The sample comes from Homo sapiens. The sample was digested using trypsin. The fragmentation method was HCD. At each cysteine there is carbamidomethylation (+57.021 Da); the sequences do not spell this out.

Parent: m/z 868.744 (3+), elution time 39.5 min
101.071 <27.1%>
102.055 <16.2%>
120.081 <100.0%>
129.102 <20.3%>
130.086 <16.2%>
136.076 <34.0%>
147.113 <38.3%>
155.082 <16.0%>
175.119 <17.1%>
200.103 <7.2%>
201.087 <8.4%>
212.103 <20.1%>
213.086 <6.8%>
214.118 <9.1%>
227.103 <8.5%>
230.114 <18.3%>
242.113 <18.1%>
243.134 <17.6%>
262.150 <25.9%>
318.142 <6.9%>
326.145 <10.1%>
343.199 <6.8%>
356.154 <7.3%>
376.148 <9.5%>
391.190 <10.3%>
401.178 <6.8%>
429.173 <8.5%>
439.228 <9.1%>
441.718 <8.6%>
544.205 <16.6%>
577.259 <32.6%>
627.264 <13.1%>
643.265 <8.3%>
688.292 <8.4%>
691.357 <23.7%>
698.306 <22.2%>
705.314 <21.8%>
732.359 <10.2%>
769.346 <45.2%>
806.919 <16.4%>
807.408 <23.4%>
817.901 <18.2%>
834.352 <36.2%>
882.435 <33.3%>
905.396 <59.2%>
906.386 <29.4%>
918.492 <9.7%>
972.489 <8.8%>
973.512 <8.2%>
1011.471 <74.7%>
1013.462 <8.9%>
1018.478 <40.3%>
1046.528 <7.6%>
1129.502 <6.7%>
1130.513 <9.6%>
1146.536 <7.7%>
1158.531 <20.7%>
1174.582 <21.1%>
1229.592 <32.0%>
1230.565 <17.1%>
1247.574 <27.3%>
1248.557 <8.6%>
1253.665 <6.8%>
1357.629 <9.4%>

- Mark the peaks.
  175.119: y1, 262.150: y2, 391.190: y3, 577.259: y5, 705.314: y6, 834.352: y7, 905.396: y8, 1018.478: y9, 1146.536: y10, 1247.574: y11, 627.264: b5, 698.306: b6, 769.346: b7, 882.435: b8, 441.718: b8 2+, 1011.471: b9, 1158.531: b10, 1229.592: b11, 1357.629: b12, 688.292: y6-NH3, 1129.502: y10-NH3, 1230.565: y11-NH3, 200.103: int. AQ, 201.087: int. EA, 212.103: int. QT-H2O, 230.114: int. QT, 243.134: int. LE, 343.199: int. TQL, 101.071: imm(Q), 102.055: imm(E), 120.081: imm(F)

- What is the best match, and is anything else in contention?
  1. [-17.0265]-QRETEAALEFAQTQLAEQGEESR | 99%

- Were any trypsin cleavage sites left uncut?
  The enzyme failed to cut after R2, giving a count of 1.

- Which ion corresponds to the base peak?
  The peak at m/z 120.081 is the ion imm(F), which here means the immonium ion of phenylalanine.

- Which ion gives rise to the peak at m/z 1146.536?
  m/z 1146.536 is labelled y10, which refers to the last 10 residues (QLAEQGEESR), charge 1+.